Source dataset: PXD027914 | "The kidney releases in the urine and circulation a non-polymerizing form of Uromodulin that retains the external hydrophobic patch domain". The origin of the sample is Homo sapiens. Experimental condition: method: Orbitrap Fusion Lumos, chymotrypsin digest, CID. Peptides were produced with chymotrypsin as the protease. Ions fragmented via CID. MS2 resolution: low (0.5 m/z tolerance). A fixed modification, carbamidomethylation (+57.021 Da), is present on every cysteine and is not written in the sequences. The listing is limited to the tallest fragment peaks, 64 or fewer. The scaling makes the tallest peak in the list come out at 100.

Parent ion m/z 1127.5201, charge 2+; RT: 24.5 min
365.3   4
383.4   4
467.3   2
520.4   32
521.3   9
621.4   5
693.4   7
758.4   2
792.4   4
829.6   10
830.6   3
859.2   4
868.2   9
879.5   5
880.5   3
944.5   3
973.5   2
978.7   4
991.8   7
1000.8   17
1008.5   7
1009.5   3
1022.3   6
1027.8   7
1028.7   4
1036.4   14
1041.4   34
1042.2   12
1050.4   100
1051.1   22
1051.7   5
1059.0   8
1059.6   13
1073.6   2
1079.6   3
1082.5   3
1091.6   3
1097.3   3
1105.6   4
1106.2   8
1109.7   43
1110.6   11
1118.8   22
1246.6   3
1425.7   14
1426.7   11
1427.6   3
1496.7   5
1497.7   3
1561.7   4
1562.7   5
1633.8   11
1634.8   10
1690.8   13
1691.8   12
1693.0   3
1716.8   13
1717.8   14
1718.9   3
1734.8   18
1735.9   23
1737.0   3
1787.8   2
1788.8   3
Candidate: GPGRVPEGEEACGEAHTPPAVH 0.99
Monoisotopic mass: 2253.0233 Da | Intensity explained: 60% | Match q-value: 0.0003 | Source protein: Vasorin (VASN, Q6EMK4) | Protein positions: 539-560 | Observed mass: 2253.026 Da | Termini: one end was not made by the enzyme
Peaks accounted for: b5 at 467.3, y5 at 520.4, y5 isotope at 521.3, y6 at 621.4, b7 at 693.4, y7 at 758.4, y8 at 829.6, y8 isotope at 830.6, b17^2+ at 868.2, b9 at 879.5, b9 isotope at 880.5, b20^2+ at 1000.8, b10 at 1008.5, b10 isotope at 1009.5, y20^2+ or b21^2+ at 1050.4, b11 at 1079.6, precursor-18^2+ at 1118.8, y12 at 1246.6, b14 at 1425.7, b14 isotope at 1426.7, b15 at 1496.7, b15 isotope at 1497.7, y15 at 1561.7, y15 isotope at 1562.7, b16 at 1633.8, b16 isotope at 1634.8, y16 at 1690.8, y16 isotope at 1691.8, b17-18 at 1716.8, b17 at 1734.8, b17 isotope at 1735.9, y17 at 1787.8, y17 isotope at 1788.8